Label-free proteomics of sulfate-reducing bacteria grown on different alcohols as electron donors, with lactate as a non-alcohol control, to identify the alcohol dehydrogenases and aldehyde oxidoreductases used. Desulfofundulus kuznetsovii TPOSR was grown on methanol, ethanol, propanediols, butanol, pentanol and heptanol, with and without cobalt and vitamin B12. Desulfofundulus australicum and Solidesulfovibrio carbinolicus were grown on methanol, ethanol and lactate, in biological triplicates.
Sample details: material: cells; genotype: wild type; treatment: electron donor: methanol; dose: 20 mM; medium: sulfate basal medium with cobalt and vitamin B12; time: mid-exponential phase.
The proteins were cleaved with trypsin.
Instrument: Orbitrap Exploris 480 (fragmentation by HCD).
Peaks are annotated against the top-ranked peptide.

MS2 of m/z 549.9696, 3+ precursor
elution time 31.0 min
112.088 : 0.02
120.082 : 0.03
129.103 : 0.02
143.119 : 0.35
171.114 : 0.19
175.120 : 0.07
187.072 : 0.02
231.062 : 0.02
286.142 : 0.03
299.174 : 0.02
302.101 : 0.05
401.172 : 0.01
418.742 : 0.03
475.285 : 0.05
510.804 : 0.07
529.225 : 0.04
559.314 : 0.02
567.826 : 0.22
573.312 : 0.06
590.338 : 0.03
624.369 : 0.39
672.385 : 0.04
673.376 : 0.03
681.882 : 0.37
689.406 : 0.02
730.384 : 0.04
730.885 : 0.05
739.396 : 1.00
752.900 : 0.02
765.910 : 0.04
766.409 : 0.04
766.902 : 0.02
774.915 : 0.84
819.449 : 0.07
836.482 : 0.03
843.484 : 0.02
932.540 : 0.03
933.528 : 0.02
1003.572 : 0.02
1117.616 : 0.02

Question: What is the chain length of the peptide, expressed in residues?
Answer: Peptide length = 15 residues.

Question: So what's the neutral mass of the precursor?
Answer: Multiplying (m/z − 1.00728) by 3 gives a neutral mass of 1646.887 Da.

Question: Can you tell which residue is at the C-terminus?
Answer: Arginine, i.e. R.

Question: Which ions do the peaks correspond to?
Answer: 175.120 is y1 +R | 590.338 is y5 | 689.406 is y6 +V | 836.482 is y7 +F | 418.742 is y7²⁺ | 475.285 is y8²⁺ +L | 510.804 is y9²⁺ +A | 567.826 is y10²⁺ +N | 624.369 is y11²⁺ +L | 681.882 is y12²⁺ +D | 739.396 is y13²⁺ +D | 774.915 is y14²⁺ +A | 171.114 is b2 +VA | 286.142 is b3 +D | 401.172 is b4 +D | 573.312 is y5-NH3 | 672.385 is y6-NH3 | 819.449 is y7-NH3 | 932.540 is y8-NH3 | 1003.572 is y9-NH3 | 1117.616 is y10-NH3 | 559.314 is y10-NH3²⁺ | 730.384 is y13-H2O²⁺ | 730.885 is y13-NH3²⁺ | 765.910 is y14-H2O²⁺ | 143.119 is a2 | 187.072 is int(AD) | 231.062 is int(DD) | 299.174 is int(LNA) | 302.101 is int(ADD) | 112.088 is Imm-R-NH3 | 120.082 is Imm-F | 766.409 is y14-H2O²⁺ iso1

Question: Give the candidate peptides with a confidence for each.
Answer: VADDLNALFVGTTRR
Conf.: confident

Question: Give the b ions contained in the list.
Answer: b2, b3 and b4.

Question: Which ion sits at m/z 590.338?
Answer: The ion at m/z 590.338 is y5, corresponding to the last 5 residues (GTTRR), charge 1+.